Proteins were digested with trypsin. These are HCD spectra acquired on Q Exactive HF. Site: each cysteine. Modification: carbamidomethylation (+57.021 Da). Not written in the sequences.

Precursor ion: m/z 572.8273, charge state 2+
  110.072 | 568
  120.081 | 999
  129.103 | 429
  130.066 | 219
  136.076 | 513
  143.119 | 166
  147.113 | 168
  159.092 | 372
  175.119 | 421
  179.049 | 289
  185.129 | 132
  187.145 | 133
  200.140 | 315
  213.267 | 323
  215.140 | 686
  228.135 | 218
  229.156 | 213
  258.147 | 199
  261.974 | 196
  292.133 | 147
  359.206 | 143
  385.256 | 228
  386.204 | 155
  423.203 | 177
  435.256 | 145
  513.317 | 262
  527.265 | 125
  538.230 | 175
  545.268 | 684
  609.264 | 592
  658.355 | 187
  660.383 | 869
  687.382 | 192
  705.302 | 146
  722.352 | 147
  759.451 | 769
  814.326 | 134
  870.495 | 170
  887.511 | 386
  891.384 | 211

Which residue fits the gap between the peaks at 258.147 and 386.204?
The match is glutamine (Q): gap 128.057, residue mass 128.059.

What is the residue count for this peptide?
Peptide length = 10 residues.

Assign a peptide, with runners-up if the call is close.
1. SGIQVFQRPL	99%

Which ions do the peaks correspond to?
  120.08 Imm-F
  229.16 y2
  258.15 b3
  385.26 y3
  386.20 b4
  513.32 y4
  660.38 y5
  759.45 y6
  870.50 y7-NH3
  887.51 y7

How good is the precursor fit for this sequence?
The deviation from the calculated m/z of 572.8273 is 0.0 ppm.